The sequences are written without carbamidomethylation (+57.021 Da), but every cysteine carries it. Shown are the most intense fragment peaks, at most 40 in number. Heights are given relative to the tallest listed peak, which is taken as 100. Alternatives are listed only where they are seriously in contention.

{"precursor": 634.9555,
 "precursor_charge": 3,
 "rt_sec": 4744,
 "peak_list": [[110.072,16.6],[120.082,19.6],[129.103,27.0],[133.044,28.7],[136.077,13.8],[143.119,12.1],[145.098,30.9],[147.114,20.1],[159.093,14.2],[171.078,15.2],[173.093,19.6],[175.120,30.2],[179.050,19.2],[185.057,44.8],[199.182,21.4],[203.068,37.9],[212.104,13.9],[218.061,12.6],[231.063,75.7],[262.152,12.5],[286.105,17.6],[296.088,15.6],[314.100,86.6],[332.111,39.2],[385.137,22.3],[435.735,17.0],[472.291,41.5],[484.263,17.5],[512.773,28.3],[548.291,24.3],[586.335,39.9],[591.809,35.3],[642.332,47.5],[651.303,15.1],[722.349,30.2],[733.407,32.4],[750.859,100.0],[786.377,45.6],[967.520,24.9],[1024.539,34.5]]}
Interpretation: DN(+0.98)TAGCTSAGPHFNPLSR
Reliability: 99%
Lower-ranked matches: n/a
Modifications: deamidation on N2; Monoisotopic mass: 1901.8326 Da
Peak assignments: 110.072 imm(H), 120.082 imm(F), 133.044 imm(C(cam)), 145.098 internal TA-28, 173.093 internal TA, 175.120 y1, 203.068 a2, 212.104 internal NP, 218.061 internal GC, 231.063 b2, 262.152 y2, 314.100 b3-18, 332.111 b3, 385.137 b4-18, 435.735 y7^2, 472.291 y4, 484.263 y8^2, 512.773 y9^2, 548.291 y10^2, 586.335 y5, 591.809 y11^2, 642.332 y12^2, 722.349 y13^2, 733.407 y6, 750.859 y14^2, 786.377 y15^2, 967.520 y8, 1024.539 y9

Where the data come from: Species of origin: Homo sapiens. Sample conditions: method: Q Exactive, LC-MS/MS. Fragmentation was carried out by HCD.